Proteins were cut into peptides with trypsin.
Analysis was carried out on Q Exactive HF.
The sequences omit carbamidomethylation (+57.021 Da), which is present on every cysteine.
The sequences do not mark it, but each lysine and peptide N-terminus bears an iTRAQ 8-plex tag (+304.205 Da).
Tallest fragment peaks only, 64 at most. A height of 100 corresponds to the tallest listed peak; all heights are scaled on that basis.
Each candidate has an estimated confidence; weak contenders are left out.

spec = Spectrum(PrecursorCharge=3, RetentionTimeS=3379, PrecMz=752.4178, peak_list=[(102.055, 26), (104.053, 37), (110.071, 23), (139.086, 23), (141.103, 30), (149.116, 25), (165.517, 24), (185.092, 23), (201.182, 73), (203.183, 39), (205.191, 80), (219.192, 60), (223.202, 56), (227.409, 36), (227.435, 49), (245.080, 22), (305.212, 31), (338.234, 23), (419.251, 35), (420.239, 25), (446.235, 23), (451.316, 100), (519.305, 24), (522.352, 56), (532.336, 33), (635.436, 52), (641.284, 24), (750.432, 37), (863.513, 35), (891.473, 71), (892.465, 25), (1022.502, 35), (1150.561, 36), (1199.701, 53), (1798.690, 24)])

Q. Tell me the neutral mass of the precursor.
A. 2254.232 Da, obtained as 3 × (m/z − 1.00728).

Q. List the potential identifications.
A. NLTEEMAGLDEIIAK - 0.99

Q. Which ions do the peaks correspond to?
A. {"102.06": "imm(E)", "104.05": "imm(M)", "305.21": "intact tag", "419.25": "b1", "451.32": "y1", "522.35": "y2", "532.34": "b2", "635.44": "y3", "891.47": "b5", "1022.50": "b6", "1150.56": "b8"}